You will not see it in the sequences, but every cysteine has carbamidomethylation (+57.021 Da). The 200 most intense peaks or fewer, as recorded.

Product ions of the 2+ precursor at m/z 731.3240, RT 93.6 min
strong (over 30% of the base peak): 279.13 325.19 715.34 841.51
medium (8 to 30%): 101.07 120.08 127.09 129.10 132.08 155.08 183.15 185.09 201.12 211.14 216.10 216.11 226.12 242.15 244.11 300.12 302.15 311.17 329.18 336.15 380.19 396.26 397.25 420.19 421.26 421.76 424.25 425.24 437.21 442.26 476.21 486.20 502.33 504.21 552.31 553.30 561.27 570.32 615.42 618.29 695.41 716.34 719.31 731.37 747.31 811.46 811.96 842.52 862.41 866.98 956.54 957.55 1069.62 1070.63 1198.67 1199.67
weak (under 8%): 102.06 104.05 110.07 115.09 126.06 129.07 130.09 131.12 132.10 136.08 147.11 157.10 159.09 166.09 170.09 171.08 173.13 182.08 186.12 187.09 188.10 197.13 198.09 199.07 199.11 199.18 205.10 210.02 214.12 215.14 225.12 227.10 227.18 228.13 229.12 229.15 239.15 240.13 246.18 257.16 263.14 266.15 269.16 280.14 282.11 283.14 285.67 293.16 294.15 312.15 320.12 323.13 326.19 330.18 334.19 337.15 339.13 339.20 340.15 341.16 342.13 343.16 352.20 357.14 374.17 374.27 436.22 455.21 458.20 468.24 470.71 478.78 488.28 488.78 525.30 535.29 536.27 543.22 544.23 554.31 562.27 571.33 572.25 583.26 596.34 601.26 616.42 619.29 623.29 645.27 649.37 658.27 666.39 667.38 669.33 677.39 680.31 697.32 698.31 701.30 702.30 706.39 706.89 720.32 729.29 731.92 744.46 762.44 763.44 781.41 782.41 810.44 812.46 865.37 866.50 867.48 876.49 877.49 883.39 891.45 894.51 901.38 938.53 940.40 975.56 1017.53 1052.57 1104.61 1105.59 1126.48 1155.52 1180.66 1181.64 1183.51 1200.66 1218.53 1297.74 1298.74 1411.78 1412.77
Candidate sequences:
- GWPSN[+0.9840]GFPGPQGPY | 95%
PTMs: deamidation on N5
Monoisotopic mass: 1460.6361 Da
Precursor error: -1.8 ppm
Share of listed intensity explained: 31%
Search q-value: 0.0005
Species: Homo sapiens
Observed mass: 1460.633 Da
Order taken from the database: G1-W2, P3-N5, P10-Q11
What each peak is:
715.34,y7
279.13,y2
336.15,y3
716.34,y7 13C
380.19,internal PGPQ
561.27,y5
719.31,a7
244.11,b2
101.07,immonium Q
504.21,internal PSN[+0.9840]GF
618.29,y6
437.21,internal PGPQG
120.08,immonium F
216.11,a2
302.15,internal GFP
747.31,b7
486.20,internal WPSN[+0.9840]
300.12,internal PSN[+0.9840]
862.41,y8
698.31,y7-NH3
544.23,y5-NH3
283.14,internal GPQ
159.09,immonium W
136.08,immonium Y
357.14,internal PSN[+0.9840]G
182.08,y1
729.29,b7-H2O
601.26,y6-NH3
543.22,b5
280.14,y2 13C
1218.53,y12
720.32,a7 13C
337.15,y3 13C
282.11,internal PSN[+0.9840]-H2O
1183.51,b12
320.12,internal N[+0.9840]GF
562.27,y5 13C
901.38,b9
619.29,y6 13C
1155.52,a12

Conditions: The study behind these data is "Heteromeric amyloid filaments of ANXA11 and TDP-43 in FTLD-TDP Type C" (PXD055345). Biological source: Homo sapiens. Sample details: material: prefrontal cortex, sarkosyl-insoluble filament extract; clinical group: FTLD-TDP type C; extract: sarkosyl-insoluble, chymotrypsin digest; fraction: 1. The protein sample was treated with chymotrypsin for digestion. These are HCD spectra acquired on Q Exactive Plus.